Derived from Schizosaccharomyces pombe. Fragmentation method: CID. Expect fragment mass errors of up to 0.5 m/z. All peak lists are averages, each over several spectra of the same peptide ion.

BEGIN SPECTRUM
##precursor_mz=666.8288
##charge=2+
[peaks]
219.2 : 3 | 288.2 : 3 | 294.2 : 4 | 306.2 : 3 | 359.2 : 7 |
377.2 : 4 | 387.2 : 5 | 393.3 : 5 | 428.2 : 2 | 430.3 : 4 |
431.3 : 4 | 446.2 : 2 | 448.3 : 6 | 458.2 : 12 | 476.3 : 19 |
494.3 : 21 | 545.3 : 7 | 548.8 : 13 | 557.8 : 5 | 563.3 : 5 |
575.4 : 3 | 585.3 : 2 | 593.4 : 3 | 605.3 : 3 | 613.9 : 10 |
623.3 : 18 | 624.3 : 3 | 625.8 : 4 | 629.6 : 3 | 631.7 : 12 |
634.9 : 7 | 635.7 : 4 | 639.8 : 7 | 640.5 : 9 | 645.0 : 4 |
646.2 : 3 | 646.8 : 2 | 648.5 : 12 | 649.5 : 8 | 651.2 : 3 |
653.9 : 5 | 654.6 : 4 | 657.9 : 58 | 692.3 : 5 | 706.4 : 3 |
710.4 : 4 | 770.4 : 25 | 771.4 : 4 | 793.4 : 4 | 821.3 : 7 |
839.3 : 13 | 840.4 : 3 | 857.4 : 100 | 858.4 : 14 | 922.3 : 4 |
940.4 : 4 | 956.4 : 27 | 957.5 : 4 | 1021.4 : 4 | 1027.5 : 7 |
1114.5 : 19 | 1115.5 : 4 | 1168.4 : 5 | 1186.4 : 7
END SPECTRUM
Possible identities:
  FASAVSFETVM[Oxidation]K (99%)
Formula: C60H93N13O19S
Calculated monoisotopic mass: 1331.6431 Da
Cleavages seen: 10 of 11
Source protein: ATP synthase subunit gamma, mitochondrial (atp3, O74754)
Residues: 194-205
Taxon: Schizosaccharomyces pombe
Order not shown by the fragments: M11-K12
Ion assignments:
- b2+, 219.2
- b3-H2O+, 288.2
- y2+, 294.2
- b3+, 306.2
- b4-H2O+, 359.2
- b4+, 377.2
- y3+, 393.3
- a5+, 448.3
- b5-H2O+, 458.2
- b5+, 476.3
- y4+, 494.3
- b6-H2O+, 545.3
- y10-H2O++, 548.8
- y10++, 557.8
- b6+, 563.3
- y11++, 593.4
- y5-H2O+, 605.3
- y5+, 623.3
- y5+ M+1, 624.3
- prec-H2O++, 657.9
- b7-H2O+, 692.3
- b7+, 710.4
- y6+, 770.4
- y6+ M+1, 771.4
- b8-H2O+, 821.3
- b8+, 839.3
- y7+, 857.4
- y7+ M+1, 858.4
- b9+, 940.4
- y8+, 956.4
- y8+ M+1, 957.5
- b10-H2O+, 1021.4
- y9+, 1027.5
- y10+, 1114.5
- y10+ M+1, 1115.5